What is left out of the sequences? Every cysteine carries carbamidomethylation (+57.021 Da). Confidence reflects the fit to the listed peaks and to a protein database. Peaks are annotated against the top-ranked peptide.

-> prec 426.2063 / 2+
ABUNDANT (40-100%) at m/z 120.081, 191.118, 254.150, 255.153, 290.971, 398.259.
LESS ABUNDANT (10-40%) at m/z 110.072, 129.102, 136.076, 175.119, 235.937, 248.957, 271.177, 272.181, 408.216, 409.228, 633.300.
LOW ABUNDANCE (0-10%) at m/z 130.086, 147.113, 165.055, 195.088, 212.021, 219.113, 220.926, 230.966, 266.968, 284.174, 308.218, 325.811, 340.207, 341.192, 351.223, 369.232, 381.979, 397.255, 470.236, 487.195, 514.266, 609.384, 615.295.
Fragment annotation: 147.11 is y1+ +K, 284.17 is y2+ +H, 341.19 is y3+ +G, 470.24 is y4+ +E, 633.30 is y5+ +Y, 219.11 is b2+ +AF, 129.10 is y1-H2O+, 130.09 is y1-NH3+, 615.30 is y5-H2O+, 191.12 is a2+, 487.20 is internal YEGH, 110.07 is immonium H, 120.08 is immonium F, 136.08 is immonium Y
Proposed sequence: AFYEGHK 0.99
PTMs: none
Molecular formula: C40H54N10O11
Calculated mass: 850.3974 Da
Mass error: +0.8 ppm
Share of listed intensity explained: 38%
Bonds covered: 5 of 6
Order not shown by the fragments: A1-F2

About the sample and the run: Digestion of the proteins employed trypsin. Instrument | Orbitrap Fusion. Multiply charged fragments may be listed at their singly charged m/z, since the data were charge-deconvoluted.